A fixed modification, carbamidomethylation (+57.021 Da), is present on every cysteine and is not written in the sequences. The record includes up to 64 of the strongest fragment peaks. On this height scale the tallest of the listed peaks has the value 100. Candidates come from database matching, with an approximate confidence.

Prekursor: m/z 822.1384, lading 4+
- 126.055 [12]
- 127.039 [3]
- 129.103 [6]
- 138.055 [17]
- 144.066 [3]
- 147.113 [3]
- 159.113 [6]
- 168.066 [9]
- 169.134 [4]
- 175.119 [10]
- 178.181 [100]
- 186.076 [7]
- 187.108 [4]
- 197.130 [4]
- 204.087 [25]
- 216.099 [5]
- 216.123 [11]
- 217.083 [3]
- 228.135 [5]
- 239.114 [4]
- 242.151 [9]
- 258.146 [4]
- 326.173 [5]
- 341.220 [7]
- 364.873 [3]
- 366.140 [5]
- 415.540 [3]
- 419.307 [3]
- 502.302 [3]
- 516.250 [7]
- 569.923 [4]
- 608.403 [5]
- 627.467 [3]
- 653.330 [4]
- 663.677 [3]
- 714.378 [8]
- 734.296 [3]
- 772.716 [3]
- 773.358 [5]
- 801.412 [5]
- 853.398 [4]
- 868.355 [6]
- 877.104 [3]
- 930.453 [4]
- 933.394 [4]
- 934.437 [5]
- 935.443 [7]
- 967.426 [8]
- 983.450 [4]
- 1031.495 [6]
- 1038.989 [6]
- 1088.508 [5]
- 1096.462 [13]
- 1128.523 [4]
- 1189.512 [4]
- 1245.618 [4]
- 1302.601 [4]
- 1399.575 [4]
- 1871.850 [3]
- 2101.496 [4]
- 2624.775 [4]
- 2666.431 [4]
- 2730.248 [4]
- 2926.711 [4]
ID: NETHGQGSGVEILENRPYTDGPGGSGQYTHK, 90%
Elemental formula: C138H209N43O51
Calculated monoisotopic mass: 3284.5083 Da
Precursor mass error: +4.9 ppm
Matched intensity: 18%
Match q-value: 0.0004
Protein: Membrane-associated phosphatidylinositol transfer protein 2 (Pitpnm2, Q6ZPQ6)
Precursor neutral mass: 3284.524 Da
Peak labels: b11+ 1096.462 | b10+ 967.426 | y27+++ 935.443 | y10++ 516.250 | b9+ 868.355 | y19++ 1038.989 | y1-H2O+ 129.103 | y10+ 1031.495 | y9+ 934.437 | a2+ 216.099 | y11+ 1088.508 | y26-NH3+ 2730.248 | y1+ 147.113
Probably co-isolated: IQVLQQQADDAEER [z=2] - y1+ 175.119 | b2+ 242.151 | b3+ 341.220 | y6+ 734.296 | y8+ 933.394 | y10+ 1189.512

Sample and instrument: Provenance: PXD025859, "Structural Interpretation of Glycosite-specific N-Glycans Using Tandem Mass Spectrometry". Conditions of this sample: organism: Mus musculus; material: brain; treatment: fucosidase. Protease used: trypsin. Fragmentation: HCD; instrument: Orbitrap Fusion Lumos.